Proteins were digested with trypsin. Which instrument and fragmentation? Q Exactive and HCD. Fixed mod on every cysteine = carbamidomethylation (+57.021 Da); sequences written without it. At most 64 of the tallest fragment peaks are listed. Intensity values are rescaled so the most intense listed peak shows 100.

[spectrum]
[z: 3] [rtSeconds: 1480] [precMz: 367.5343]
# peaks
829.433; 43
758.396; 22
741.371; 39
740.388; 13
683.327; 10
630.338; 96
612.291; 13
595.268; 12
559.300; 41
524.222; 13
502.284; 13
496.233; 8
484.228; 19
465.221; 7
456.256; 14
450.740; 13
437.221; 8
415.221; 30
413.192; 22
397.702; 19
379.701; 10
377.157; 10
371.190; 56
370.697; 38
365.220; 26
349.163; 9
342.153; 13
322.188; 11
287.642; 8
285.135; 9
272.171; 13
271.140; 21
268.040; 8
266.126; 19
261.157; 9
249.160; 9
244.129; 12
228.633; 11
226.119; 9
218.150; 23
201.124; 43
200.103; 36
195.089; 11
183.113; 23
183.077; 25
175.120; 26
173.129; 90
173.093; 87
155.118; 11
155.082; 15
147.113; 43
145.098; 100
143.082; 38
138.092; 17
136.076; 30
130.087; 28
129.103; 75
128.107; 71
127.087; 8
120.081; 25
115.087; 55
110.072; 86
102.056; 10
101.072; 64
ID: VTAAQAGHFAK 99%
Formula: C49H77N15O14 | Monoisotopic mass: 1099.5774 Da | Explained intensity: 74% | Measured neutral mass: 1099.581 Da | Order not fixed by the main ion series: V1-T2
Ions assigned: 101.072 (imm(Q)) | 110.072 (imm(H)) | 115.087 (int AA-CO) | 120.081 (imm(F)) | 129.103 (y1-H2O) | 130.087 (y1-NH3) | 143.082 (int AA) | 145.098 (int TA-CO) | 147.113 (y1) | 155.082 (int TA-H2O) | 173.093 (int TA) | 173.129 (a2) | 183.113 (y3^2+) | 195.089 (int GH) | 200.103 (int AQ) | 201.124 (b2) | 218.150 (y2) | 226.119 (int TAA-H2O) | 244.129 (int TAA) | 266.126 (int AGH) | 271.140 (int AAQ) | 285.135 (int HF) | 365.220 (y3) | 371.190 (y7-NH3^2+) | 379.701 (y7^2+) | 413.192 (int AGHF) | 415.221 (y8^2+) | 450.740 (y9^2+) | 502.284 (y4) | 559.300 (y5) | 630.338 (y6) | 741.371 (y7-NH3) | 758.396 (y7) | 829.433 (y8)